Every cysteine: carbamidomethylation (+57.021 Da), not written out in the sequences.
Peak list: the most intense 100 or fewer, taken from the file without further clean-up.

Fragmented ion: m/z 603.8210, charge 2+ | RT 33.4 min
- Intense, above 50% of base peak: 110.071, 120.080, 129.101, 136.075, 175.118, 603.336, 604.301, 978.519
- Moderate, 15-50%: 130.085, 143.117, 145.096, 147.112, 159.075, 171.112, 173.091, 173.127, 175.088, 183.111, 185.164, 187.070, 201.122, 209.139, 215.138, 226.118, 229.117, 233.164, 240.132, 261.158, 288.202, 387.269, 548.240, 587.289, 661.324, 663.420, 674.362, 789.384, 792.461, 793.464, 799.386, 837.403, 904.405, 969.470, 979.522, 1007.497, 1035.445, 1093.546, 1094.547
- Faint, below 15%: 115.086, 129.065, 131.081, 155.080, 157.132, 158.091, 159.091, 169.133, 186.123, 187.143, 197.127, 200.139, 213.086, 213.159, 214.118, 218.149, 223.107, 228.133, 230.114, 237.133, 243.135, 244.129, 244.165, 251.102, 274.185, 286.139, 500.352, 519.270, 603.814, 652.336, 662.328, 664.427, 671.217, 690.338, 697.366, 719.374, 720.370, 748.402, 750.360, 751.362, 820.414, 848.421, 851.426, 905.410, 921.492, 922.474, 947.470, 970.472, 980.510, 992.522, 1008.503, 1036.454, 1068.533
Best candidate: LDGEEYIIVR, secure, 99%
Formula: C54H87N13O18 | Share of listed intensity explained: 28% | Cleavages seen: 9 of 9 | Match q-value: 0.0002 | Order taken from the database: none
Annotated peaks:
ion	m/z
y1	175.12
y2	274.19
y3	387.27
y4	500.35
y5	663.42
y6	792.46
y7	921.49
y8	978.52
y9	1093.55
b2	229.12
b3	286.14
y1-NH3	158.09
a2	201.12
precursor++	603.81
immonium Y	136.08
y5 13C	664.43
y6 13C	793.46
y8 13C	979.52
y9 13C	1094.55

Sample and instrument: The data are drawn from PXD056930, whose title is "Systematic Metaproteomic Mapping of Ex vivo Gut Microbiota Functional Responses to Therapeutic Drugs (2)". The sample: organism: human gut metagenome; material: feces (ex vivo cultured gut microbiota). The peptides result from digestion with trypsin. Acquired on Orbitrap Exploris 480 with HCD.